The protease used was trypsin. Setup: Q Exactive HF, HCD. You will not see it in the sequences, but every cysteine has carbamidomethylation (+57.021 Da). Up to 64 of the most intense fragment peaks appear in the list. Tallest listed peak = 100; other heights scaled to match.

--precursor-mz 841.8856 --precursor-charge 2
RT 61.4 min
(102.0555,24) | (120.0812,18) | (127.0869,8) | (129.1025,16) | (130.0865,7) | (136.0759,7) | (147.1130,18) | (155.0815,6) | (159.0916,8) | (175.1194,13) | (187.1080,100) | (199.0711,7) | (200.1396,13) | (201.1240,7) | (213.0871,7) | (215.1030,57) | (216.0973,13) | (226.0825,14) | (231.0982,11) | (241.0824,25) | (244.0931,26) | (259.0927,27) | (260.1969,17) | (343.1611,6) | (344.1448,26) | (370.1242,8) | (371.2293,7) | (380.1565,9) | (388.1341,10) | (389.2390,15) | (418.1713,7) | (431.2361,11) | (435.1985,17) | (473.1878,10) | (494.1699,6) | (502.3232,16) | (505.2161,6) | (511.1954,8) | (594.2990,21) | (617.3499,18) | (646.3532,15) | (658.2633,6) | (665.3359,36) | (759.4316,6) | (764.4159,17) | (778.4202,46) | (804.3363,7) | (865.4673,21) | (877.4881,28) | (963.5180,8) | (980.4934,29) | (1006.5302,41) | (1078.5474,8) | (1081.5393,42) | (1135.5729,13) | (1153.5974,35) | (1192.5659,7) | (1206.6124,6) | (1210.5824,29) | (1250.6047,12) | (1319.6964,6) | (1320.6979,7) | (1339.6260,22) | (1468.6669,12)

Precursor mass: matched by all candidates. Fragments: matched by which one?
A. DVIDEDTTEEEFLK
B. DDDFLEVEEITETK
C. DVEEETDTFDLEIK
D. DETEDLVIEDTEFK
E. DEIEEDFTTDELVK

Option C, DVEEETDTFDLEIK. Matched b and y ions per candidate: 4 for A, 1 for B, 15 for C, 2 for D and 1 for E.

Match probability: 99%
Fragment assignments: 102.0555 imm. E, 120.0812 imm. F, 129.1025 y1-H2O, 130.0865 y1-NH3, 147.1130 y1, 187.1080 a2, 213.0871 internal-ET-H2O, 215.1030 b2, 231.0982 internal-ET, 241.0824 internal-EE-H2O, 259.0927 internal-EE, 260.1969 y2, 344.1448 b3, 370.1242 internal-EEE-H2O, 371.2293 y3-H2O, 388.1341 internal-EEE, 389.2390 y3, 473.1878 b4, 502.3232 y4, 617.3499 y5, 764.4159 y6, 865.4673 y7, 980.4934 y8, 1081.5393 y9, 1192.5659 y10-H2O, 1210.5824 y10, 1339.6260 y11, 1468.6669 y12